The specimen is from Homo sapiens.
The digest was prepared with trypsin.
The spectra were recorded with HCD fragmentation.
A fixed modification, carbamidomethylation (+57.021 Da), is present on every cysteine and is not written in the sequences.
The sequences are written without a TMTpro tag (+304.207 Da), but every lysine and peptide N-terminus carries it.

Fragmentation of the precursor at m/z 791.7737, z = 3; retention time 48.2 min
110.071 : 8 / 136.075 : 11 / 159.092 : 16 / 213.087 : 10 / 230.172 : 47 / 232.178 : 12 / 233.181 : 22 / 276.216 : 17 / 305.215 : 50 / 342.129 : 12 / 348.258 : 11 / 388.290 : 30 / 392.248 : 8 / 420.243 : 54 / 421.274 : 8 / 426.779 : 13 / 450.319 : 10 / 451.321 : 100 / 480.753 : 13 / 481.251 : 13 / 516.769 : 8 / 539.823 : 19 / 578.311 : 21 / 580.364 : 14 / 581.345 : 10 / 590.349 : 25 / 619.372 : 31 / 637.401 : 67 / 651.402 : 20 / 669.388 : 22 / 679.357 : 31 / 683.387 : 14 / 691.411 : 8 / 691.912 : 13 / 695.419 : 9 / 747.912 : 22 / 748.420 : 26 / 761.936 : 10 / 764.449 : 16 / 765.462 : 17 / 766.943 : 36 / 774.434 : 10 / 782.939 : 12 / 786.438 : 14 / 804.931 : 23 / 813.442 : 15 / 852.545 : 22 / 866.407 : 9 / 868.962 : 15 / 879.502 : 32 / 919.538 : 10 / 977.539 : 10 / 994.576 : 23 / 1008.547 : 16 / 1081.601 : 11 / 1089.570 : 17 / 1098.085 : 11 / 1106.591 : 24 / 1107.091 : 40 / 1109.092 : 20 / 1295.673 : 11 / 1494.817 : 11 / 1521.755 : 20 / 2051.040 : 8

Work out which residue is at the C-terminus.
Lysine, K.

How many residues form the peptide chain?
11 residues.

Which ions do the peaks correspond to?
y1 +K = 451.321; y2 +W = 637.401; y3 +Q = 765.462; y4 +N = 879.502; y5 +E = 1008.547; y7 +TW = 1295.673; y10 2+ +KPE = 977.539; b1 +D = 420.243; b2 +K = 852.545; b2 2+ = 426.779; b4 2+ +PE = 539.823; b5 2+ +T = 590.349; b6 2+ +W = 683.387; b7 +E = 1494.817; b7 2+ = 747.912; b8 2+ +N = 804.931; b9 2+ +Q = 868.962; b5-H2O 2+ = 581.345; a1 = 392.248; imm W = 159.092; tag ion = 305.215; b7 2+ isotope = 748.420

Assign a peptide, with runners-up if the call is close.
DKPETWENQWK 0.99

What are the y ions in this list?
y1, y2, y3, y4, y5, y7 and y10.

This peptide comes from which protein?
Methylsterol monooxygenase 1 (MSMO1, Q15800), residues 86 to 96.

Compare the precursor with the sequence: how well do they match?
The theoretical value, m/z 791.7722, yields a relative error of +2.0 ppm.

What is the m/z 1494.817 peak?
The peak at m/z 1494.817 is the ion b7, which here means the first 7 residues (DKPETWE), charge 1+.